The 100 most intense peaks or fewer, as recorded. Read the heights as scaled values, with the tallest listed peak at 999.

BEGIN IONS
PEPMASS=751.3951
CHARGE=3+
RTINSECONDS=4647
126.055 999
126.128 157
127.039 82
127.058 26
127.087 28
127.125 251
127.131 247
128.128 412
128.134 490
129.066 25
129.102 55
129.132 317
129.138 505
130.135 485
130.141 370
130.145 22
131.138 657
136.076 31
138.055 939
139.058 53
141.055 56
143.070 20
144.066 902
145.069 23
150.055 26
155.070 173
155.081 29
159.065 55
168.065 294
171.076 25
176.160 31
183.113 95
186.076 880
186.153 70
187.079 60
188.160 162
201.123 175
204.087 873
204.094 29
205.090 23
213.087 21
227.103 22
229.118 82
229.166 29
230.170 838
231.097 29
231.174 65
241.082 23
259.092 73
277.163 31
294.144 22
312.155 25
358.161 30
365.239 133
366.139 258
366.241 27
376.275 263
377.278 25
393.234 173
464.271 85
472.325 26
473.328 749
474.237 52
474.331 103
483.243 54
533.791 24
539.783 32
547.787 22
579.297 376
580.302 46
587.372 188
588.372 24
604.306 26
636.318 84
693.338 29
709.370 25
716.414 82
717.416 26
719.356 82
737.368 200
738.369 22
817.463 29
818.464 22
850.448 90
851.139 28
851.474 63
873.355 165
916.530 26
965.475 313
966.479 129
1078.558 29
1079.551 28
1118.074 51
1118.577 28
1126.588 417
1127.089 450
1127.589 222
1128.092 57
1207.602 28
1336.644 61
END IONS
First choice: [+229.1629]-YADGTIDIEEVTENPK[+229.1629] (almost certain, 99%)
Modified residues: a TMT 6/10/11-plex tag on the N-terminus and a TMT 6/10/11-plex tag on K16
Formula: C93[13C]8H160N20[15N]2O35
Precursor mass error: +0.4 ppm
Share of listed intensity explained: 56%
Backbone bonds with an ion: 15 of 15
Protein's organism: Homo sapiens
Precursor neutral mass: 2251.163 Da
Marked peaks: 126.13 = reporter, 127.13 = reporter, 127.13 = reporter, 128.13 = reporter, 128.13 = reporter, 129.13 = reporter, 129.14 = reporter, 130.14 = reporter, 130.14 = reporter, 130.15 = reporter, 131.14 = reporter, 136.08 = imm(Y), 230.17 = whole tag, 231.17 = whole tag iso1, 358.16 = internal DIE, 365.24 = a1, 366.24 = a1 iso1, 376.28 = y1, 377.28 = y1 iso1, 393.23 = b1, 464.27 = b2, 473.33 = y2, 474.33 = y2 iso1, 579.30 = b3, 580.30 = b3 iso1, 587.37 = y3, 588.37 = y3 iso1, 636.32 = b4, 709.37 = a5, 716.41 = y4, 717.42 = y4 iso1, 719.36 = b5-18, 737.37 = b5, 738.37 = b5 iso1, 817.46 = y5, 818.46 = y5 iso1, 850.45 = b6, 916.53 = y6, 965.48 = b7, 966.48 = b7 iso1, 1078.56 = b8, 1126.59 = precursor^2+, 1127.09 = precursor^2+ iso1, 1127.59 = precursor^2+ iso2, 1128.09 = precursor^2+ iso3, 1207.60 = b9, 1336.64 = b10

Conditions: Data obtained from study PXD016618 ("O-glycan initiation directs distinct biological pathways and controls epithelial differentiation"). The sample analysed here came from Homo sapiens. Reduction, alkylation, tryptic digestion, neuraminidase desialylation, TMT10plex labelling of wild type and GALNT1/2/3 knockout clones, Jacalin lectin weak affinity enrichment, high pH fractionation; nanoLC on Orbitrap Fusion with HCD/ETD fragmentation. Conditions of this sample: run type: fraction series; strain: HaCaT; material: keratinocyte cell line; extract: Jacalin lectin enriched desialylated O-glycopeptides; method: TMT10plex, Orbitrap Fusion, HCD/ETD; mixed conditions: wild type, GALNT1 knockout, GALNT2 knockout, GALNT3 knockout (three clones each); fraction: high pH fraction 2. Peptides were produced with trypsin as the protease.